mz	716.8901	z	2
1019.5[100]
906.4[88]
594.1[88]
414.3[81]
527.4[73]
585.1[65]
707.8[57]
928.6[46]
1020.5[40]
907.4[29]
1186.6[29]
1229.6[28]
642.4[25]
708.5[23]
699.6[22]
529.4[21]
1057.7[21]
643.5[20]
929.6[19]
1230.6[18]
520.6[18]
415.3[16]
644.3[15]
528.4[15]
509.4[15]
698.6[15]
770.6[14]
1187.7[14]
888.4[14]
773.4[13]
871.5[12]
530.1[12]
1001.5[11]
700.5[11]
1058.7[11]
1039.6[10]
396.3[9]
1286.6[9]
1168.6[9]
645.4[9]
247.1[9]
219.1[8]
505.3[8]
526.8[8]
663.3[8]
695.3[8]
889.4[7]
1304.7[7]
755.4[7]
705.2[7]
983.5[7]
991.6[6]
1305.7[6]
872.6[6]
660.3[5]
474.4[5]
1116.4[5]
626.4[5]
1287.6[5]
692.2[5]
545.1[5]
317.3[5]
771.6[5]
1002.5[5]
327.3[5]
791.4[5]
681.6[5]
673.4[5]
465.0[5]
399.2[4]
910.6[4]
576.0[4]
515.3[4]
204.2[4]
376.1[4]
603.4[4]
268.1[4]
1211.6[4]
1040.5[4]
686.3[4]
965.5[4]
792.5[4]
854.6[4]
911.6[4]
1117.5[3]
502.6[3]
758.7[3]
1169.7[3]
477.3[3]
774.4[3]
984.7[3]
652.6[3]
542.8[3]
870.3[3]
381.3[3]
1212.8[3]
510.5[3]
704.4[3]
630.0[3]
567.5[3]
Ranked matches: {"FVEEGTKDIPIGK": "almost certain"}
Modifications: none
Monoisotopic mass: 1431.7609 Da
Precursor mass error: +3.3 ppm
Matched intensity: 71%
Bonds covered: 11 of 12
Stretches of unproven order: F1-V2
Peak labels: 204.2 (y(2)), 219.1 (a(2)), 247.1 (b(2)), 317.3 (y(3)), 396.3 (y(4)-H2O or b(7)++), 414.3 (y(4)), 415.3 (y(4) 13C), 477.3 (a(4)), 505.3 (b(4)), 509.4 (y(5)-H2O), 510.5 (y(5)-H2O 13C), 527.4 (y(5)), 528.4 (y(5) 13C), 529.4 (y(10)++), 594.1 (y(11)++), 642.4 (y(6)), 663.3 (b(6)), 707.8 (precursor-H2O++), 770.6 (y(7)), 771.6 (y(7) 13C), 773.4 (b(7)-H2O), 791.4 (b(7)), 854.6 (y(8)-NH3), 871.5 (y(8)), 872.6 (y(8) 13C), 888.4 (b(8)-H2O), 906.4 (b(8)), 907.4 (b(8) 13C), 910.6 (y(9)-H2O), 928.6 (y(9)), 929.6 (y(9) 13C), 1001.5 (b(9)-H2O), 1019.5 (b(9)), 1020.5 (b(9) 13C), 1039.6 (y(10)-H2O), 1057.7 (y(10)), 1058.7 (y(10) 13C), 1168.6 (y(11)-H2O), 1186.6 (y(11)), 1187.7 (y(11) 13C), 1211.6 (b(11)-H2O), 1229.6 (b(11)), 1230.6 (b(11) 13C), 1286.6 (b(12)), 1287.6 (b(12) 13C)

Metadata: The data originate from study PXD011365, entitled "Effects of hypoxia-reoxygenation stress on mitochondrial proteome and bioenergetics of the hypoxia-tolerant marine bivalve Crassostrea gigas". The sample was obtained from Magallana gigas. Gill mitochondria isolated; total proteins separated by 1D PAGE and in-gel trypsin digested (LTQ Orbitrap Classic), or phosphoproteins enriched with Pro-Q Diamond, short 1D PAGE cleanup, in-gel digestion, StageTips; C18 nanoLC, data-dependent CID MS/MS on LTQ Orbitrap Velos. Recorded for this sample: material: gill mitochondria. Proteins were cut into peptides with trypsin. Dissociation method: CID. Fragments were measured at unit resolution, so match them within 0.5 m/z.